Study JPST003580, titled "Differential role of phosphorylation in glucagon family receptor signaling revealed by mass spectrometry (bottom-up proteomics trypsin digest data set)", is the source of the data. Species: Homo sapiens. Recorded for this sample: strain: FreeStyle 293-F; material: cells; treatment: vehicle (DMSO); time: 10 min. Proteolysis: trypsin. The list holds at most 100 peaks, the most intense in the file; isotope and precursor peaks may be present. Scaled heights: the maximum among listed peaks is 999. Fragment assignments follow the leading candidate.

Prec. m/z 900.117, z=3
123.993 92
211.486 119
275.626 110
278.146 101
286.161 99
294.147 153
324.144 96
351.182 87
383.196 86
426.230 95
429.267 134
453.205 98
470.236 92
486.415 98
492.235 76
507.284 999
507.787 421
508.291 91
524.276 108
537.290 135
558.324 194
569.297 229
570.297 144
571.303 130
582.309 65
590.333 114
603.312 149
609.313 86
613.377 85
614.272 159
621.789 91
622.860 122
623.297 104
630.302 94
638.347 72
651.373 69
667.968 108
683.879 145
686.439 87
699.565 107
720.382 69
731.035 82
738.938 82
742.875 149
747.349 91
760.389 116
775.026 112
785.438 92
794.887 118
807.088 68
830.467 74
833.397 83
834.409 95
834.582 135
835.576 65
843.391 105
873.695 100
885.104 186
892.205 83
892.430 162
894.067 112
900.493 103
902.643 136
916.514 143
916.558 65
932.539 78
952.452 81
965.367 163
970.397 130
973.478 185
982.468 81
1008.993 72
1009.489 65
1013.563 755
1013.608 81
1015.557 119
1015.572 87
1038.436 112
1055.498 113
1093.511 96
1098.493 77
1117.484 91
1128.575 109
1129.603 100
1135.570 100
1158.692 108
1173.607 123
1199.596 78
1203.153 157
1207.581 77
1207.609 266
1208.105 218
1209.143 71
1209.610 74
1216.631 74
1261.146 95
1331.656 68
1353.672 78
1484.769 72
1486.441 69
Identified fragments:
  492.24 y4
  916.51 y8
  1013.56 y9 +P
  507.28 y9(2+)
  1128.58 y10 +D
  747.35 y13(2+) +YDS
  952.45 y16(2+) +HC[Carbamidomethyl]L
  1008.99 y17(2+) +L
  1207.61 y21(2+)
  470.24 b4
  569.30 b5 +V
  932.54 b8 +LLH
  843.39 b14(2+)
  794.89 y14-H2O(2+)
  453.21 b4-NH3
  834.41 b14-H2O(2+)
  982.47 b17-NH3(2+)
  651.37 int(PPTLLE)
  507.79 y9(2+) 13C
  508.29 y9(2+) 13C2
  570.30 b5 13C
  1009.49 y17(2+) 13C
  1208.11 y21(2+) 13C
Putative IDs:
#1 [Carbamidomethyl]-NLGQVLLHC[Carbamidomethyl]LYDSDPPTLLETSR | medium
Observed mass: 2697.329 Da